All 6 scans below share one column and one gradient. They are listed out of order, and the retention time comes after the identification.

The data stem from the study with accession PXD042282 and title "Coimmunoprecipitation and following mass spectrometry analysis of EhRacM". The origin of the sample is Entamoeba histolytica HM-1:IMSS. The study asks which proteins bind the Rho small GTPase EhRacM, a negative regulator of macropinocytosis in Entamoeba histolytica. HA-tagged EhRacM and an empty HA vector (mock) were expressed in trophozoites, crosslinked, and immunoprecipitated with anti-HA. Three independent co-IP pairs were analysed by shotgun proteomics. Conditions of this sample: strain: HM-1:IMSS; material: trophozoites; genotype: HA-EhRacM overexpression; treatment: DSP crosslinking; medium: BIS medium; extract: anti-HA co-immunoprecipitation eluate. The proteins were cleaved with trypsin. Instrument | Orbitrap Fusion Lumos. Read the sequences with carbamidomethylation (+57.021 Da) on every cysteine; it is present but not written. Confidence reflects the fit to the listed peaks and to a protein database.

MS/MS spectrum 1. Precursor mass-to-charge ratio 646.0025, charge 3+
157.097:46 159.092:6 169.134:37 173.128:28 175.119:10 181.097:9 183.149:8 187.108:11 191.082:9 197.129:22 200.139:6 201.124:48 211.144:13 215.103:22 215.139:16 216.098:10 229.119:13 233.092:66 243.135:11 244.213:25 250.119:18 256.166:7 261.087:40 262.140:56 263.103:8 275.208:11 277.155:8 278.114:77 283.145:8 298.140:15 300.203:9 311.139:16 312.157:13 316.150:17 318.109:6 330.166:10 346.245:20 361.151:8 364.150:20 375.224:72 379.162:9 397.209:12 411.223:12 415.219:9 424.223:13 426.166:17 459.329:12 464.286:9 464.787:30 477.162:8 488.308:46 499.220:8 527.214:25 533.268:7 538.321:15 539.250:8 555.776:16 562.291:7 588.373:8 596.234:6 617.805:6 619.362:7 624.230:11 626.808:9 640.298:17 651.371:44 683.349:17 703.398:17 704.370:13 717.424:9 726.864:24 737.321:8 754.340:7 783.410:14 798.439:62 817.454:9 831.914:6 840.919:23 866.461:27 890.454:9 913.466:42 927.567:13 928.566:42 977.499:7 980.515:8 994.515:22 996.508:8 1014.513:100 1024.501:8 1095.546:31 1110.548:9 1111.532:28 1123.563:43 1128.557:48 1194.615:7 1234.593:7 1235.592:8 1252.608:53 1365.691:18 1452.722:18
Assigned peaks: 275.21 [y2 +KK], 346.25 [y3 +A], 459.33 [y4 +I], 588.37 [y5 +E], 703.40 [y6 +D], 866.46 [y7 +Y], 994.52 [y8 +Q], 1123.56 [y9 +E], 562.29 [y9(2+)], 1252.61 [y10 +E], 626.81 [y10(2+)], 1365.69 [y11 +L], 683.35 [y11(2+)], 1452.72 [y12 +S], 726.86 [y12(2+)], 783.41 [y13(2+) +L], 840.92 [y14(2+) +D], 890.45 [y15(2+) +V], 157.10 [b2 +GV], 256.17 [b3 +V], 977.50 [y8-NH3], 1234.59 [y10-H2O], 617.81 [y10-H2O(2+)], 831.91 [y14-H2O(2+)], 298.14 [int. DLS-H2O], 312.16 [int. SLE-H2O], 316.15 [int. DLS], 330.17 [int. SLE], 415.22 [int. VDLS], 1235.59 [y10-H2O 13C]
Candidates:
1. GVVDLSLEEQYDEIAKK, very high
Probable co-eluting peptide: YNTDFYILDK [z=2] - 262.14 [y2], 278.11 [b2], 375.22 [y3], 379.16 [b3], 488.31 [y4], 651.37 [y5], 798.44 [y6], 913.47 [y7], 1014.51 [y8], 1128.56 [y9]
RT (min): 66.6

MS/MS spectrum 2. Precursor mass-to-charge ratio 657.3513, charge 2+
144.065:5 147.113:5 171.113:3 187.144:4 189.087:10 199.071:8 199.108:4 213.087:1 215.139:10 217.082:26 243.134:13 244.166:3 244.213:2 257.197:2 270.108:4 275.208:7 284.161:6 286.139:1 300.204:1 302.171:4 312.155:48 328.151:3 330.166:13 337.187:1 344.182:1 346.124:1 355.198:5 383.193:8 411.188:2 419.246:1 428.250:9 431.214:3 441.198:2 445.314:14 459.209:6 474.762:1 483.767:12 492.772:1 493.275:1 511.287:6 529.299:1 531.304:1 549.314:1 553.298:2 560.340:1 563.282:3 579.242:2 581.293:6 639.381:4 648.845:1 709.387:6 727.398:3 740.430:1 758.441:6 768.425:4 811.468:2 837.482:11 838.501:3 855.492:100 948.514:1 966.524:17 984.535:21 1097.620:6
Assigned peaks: 147.11 [y1 +K], 275.21 [y2 +K], 445.31 [y4 +GI], 560.34 [y5 +D], 758.44 [y7 +TP], 855.49 [y8 +P], 428.25 [y8(2+)], 984.54 [y9 +E], 492.77 [y9(2+)], 1097.62 [y10 +I], 549.31 [y10(2+)], 217.08 [b2 +DT], 330.17 [b3 +I], 459.21 [b4 +E], 257.20 [y2-H2O], 639.38 [y6-H2O], 740.43 [y7-H2O], 837.48 [y8-H2O], 419.25 [y8-H2O(2+)], 966.52 [y9-H2O], 483.77 [y9-H2O(2+)], 199.07 [b2-H2O], 312.16 [b3-H2O], 441.20 [b4-H2O], 189.09 [a2], 302.17 [a3], 431.21 [a4], 171.11 [int. GI], 187.14 [int. TI-CO], 199.11 [int. PT], 213.09 [int. PD], 215.14 [int. TI], 243.13 [int. IE], 270.11 [int. PDG], 286.14 [int. DGI], 328.15 [int. EPT], 344.18 [int. TIE], 383.19 [int. PDGI], 411.19 [int. PTPD], 511.29 [int. PDGIK], 581.29 [int. PTPDGI], 493.28 [y9(2+) 13C]
Candidates:
1. DTIEPTPDGIKK, very high
RT (min): 35.9

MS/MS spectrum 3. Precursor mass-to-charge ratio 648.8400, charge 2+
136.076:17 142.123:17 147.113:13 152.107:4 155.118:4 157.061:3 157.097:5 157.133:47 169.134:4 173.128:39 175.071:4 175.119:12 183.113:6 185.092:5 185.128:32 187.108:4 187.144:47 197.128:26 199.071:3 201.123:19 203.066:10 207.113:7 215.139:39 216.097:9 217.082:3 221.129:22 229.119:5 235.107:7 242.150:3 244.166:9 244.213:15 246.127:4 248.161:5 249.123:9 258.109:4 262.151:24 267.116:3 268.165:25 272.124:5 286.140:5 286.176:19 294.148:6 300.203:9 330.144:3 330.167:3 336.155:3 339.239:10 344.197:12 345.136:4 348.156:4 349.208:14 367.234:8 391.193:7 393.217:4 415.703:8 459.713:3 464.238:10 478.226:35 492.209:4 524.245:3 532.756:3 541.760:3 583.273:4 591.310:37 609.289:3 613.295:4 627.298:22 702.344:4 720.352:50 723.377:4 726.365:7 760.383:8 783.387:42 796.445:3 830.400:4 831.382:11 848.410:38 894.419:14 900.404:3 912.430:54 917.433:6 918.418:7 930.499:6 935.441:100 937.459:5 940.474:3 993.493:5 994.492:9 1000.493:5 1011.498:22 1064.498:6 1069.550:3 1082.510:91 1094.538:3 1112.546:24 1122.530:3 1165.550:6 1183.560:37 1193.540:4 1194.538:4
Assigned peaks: 147.11 [y1 +K], 248.16 [y2 +T], 349.21 [y3 +T], 464.24 [y4 +D], 627.30 [y5 +Y], 726.37 [y6 +V], 783.39 [y7 +G], 912.43 [y8 +E], 1011.50 [y9 +V], 1112.55 [y10 +T], 185.13 [b2 +AL], 286.18 [b3 +T], 609.29 [y5-H2O], 894.42 [y8-H2O], 993.49 [y9-H2O], 1094.54 [y10-H2O], 268.17 [b3-H2O], 367.23 [b4-H2O], 157.13 [a2], 286.14 [int. VEG], 330.17 [int. TVE], 136.08 [imm(Y)]
Candidates:
1. ALTVEGVYDTTK, very high
Probable co-eluting peptide: ITFSQELSESR [z=2] - 175.12 [y1], 215.14 [b2], 262.15 [y2], 391.19 [y3], 478.23 [y4], 591.31 [y5], 720.35 [y6], 848.41 [y7], 935.44 [y8], 1082.51 [y9], 1122.53 [b10], 1183.56 [y10]
RT (min): 55.3

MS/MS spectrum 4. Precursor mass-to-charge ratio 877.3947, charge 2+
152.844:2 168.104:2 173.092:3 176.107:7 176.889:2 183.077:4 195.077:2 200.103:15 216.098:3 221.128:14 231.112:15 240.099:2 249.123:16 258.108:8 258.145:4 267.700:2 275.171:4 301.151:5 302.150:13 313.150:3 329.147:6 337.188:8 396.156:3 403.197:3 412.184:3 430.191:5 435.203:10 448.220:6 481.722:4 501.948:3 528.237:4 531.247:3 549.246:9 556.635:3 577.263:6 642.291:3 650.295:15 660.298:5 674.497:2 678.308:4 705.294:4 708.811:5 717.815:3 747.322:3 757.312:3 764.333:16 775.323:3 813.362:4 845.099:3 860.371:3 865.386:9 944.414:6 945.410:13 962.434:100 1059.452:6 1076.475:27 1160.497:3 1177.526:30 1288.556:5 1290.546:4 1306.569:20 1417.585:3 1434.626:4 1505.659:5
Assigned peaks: 275.17 [y2 +QK], 435.20 [y3 +C], 549.25 [y4 +N], 650.30 [y5 +T], 764.33 [y6 +N], 865.39 [y7 +T], 962.43 [y8 +P], 481.72 [y8(2+)], 1076.48 [y9 +N], 1177.53 [y10 +T], 1306.57 [y11 +E], 1434.63 [y12 +Q], 717.82 [y12(2+)], 1505.66 [y13 +A], 249.12 [b2 +FT], 448.22 [b4 +AQ], 577.26 [b5 +E], 678.31 [b6 +T], 258.15 [y2-NH3], 944.41 [y8-H2O], 945.41 [y8-NH3], 1059.45 [y9-NH3], 1160.50 [y10-NH3], 1288.56 [y11-H2O], 1417.59 [y12-NH3], 708.81 [y12-H2O(2+)], 231.11 [b2-H2O], 302.15 [b3-H2O], 660.30 [b6-H2O], 775.32 [b7-NH3], 221.13 [a2], 173.09 [int. TA], 200.10 [int. AQ], 216.10 [int. TN], 240.10 [int. QE-H2O], 258.11 [int. QE], 301.15 [int. TAQ], 313.15 [int. TNP], 329.15 [int. AQE], 430.19 [int. TAQE], 528.24 [int. PTNTN]
Candidates:
1. FTAQETNPTNTNCQK, very high
RT (min): 31.3

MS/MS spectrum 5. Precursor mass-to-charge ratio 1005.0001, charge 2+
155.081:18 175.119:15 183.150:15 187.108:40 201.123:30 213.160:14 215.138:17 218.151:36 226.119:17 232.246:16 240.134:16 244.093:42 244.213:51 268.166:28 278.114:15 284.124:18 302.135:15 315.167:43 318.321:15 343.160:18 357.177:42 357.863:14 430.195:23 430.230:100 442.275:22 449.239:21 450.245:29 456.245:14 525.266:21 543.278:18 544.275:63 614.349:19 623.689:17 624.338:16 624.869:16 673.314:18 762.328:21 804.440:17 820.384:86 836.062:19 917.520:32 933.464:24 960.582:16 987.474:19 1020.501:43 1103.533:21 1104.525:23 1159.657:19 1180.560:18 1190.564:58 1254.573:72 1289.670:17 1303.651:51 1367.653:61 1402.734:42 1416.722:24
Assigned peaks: 218.15 [y2 +AK], 430.23 [y4 +PD], 544.28 [y5 +N], 673.31 [y6 +E], 820.38 [y7 +F], 933.46 [y8 +I], 1020.50 [y9 +S], 1254.57 [y11 +SM[Oxidation]], 1367.65 [y12 +L], 187.11 [b2 +VS], 201.12 [y2-NH3], 315.17 [y3-H2O], 1103.53 [y10-CH4SO], 1190.56 [y11-CH4SO], 1303.65 [y12-CH4SO], 268.17 [b3-H2O], 624.34 [b6-H2O], 244.09 [int. DQ], 284.12 [int. PDA], 302.14 [int. SVD], 343.16 [int. VDQ], 357.18 [int. DQL], 430.20 [int. SVDQ], 456.25 [int. VDQL]
Candidates:
1. VSVDQLLSM[Oxidation]SIFENPDAK, very high
RT (min): 83.9

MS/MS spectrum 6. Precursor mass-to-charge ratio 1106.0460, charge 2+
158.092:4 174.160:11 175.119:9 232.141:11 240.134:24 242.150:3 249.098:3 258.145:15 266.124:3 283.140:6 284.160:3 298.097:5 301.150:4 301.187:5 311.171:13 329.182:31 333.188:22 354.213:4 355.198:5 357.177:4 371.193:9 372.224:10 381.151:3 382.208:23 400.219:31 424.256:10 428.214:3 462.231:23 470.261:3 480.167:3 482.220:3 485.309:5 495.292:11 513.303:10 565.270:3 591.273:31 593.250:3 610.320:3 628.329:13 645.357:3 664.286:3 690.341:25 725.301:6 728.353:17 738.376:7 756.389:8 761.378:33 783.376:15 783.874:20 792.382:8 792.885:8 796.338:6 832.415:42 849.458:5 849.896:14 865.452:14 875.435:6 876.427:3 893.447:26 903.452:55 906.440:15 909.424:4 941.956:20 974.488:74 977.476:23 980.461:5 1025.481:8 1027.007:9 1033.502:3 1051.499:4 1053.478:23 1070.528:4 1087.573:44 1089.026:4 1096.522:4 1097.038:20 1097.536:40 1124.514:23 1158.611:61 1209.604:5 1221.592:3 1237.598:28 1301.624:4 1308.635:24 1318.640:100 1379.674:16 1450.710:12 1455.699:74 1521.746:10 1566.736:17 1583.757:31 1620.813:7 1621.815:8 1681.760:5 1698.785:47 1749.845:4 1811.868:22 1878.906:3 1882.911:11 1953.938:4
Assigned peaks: 175.12 [y1 +R], 232.14 [y2 +G], 333.19 [y3 +T], 462.23 [y4 +E], 591.27 [y5 +E], 690.34 [y6 +V], 761.38 [y7 +A], 832.42 [y8 +A], 903.45 [y9 +A], 974.49 [y10 +A], 1087.57 [y11 +L], 1158.61 [y12 +A], 1318.64 [y13 +C], 1455.70 [y14 +H], 728.35 [y14(2+)], 1583.76 [y15 +Q], 792.38 [y15(2+)], 1698.79 [y16 +D], 849.90 [y16(2+)], 1811.87 [y17 +L], 906.44 [y17(2+)], 1882.91 [y18 +A], 941.96 [y18(2+)], 1953.94 [y19 +A], 977.48 [y19(2+)], 1027.01 [y20(2+) +V], 1070.53 [y21(2+) +S], 258.15 [b3 +ASV], 329.18 [b4 +A], 400.22 [b5 +A], 513.30 [b6 +L], 628.33 [b7 +D], 756.39 [b8 +Q], 893.45 [b9 +H], 1053.48 [b10 +C], 1124.51 [b11 +A], 1237.60 [b12 +L], 1308.64 [b13 +A], 1379.67 [b14 +A], 1450.71 [b15 +A], 1521.75 [b16 +A], 1620.81 [b17 +V], 1749.85 [b18 +E], 875.44 [b18(2+)], 1878.91 [b19 +E], 158.09 [y1-NH3], 1301.62 [y13-NH3], 1566.74 [y15-NH3], 783.38 [y15-H2O(2+)], 783.87 [y15-NH3(2+)], 1681.76 [y16-NH3], 240.13 [b3-H2O], 311.17 [b4-H2O], 382.21 [b5-H2O], 495.29 [b6-H2O], 610.32 [b7-H2O], 738.38 [b8-H2O], 876.43 [b9-NH3], 301.19 [a4], 372.22 [a5], 485.31 [a6], 865.45 [a9], 1025.48 [a10], 1096.52 [a11], 1209.60 [a12], 1097.04 [parent-H2O(2+)], 1097.54 [parent-NH3(2+)], 242.15 [int. VAA], 266.12 [int. QH], 298.10 [int. HC], 357.18 [int. LDQ], 371.19 [int. AALD], 381.15 [int. DQH], 428.21 [int. ALDQ], 482.22 [int. HCAL], 792.89 [y15(2+) 13C], 1621.82 [b17 13C]
Candidates:
1. ASVAALDQHCALAAAAVEETGR, very high
RT (min): 60.4